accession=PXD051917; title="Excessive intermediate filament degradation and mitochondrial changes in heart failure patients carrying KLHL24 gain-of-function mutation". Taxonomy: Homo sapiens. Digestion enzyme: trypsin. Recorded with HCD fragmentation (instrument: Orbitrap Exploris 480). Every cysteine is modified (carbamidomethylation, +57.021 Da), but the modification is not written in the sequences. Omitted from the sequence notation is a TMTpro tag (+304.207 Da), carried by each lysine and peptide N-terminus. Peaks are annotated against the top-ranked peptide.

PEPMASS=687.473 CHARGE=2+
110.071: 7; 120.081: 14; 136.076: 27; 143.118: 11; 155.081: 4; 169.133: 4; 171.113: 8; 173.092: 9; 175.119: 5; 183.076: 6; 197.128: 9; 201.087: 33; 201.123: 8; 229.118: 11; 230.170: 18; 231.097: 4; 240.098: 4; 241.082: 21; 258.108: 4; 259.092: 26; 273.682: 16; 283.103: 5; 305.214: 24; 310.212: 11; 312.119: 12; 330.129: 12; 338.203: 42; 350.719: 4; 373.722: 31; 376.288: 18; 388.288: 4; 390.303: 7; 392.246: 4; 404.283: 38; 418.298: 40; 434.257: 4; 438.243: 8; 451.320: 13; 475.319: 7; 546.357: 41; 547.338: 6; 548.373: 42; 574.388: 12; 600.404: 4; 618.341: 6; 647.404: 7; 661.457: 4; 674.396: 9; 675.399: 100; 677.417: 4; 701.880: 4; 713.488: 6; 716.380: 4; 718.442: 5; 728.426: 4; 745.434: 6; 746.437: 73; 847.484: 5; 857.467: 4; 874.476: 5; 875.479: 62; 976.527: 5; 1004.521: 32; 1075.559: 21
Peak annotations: y1 451.320; y2 548.373; y3 661.457; b1 404.283; b3 600.404; b4 713.488; a1 376.288; intact tag 305.214
Shortlist:
  VPVLIPK (confidence 0.90)
Calculated mass: 1372.9303 Da
Intensity explained: 15%
Backbone bonds with an ion: 5 of 6
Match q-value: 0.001
Taxon: Homo sapiens
Neutral mass: 1372.931 Da
Residues whose order the peaks leave open: P2-V3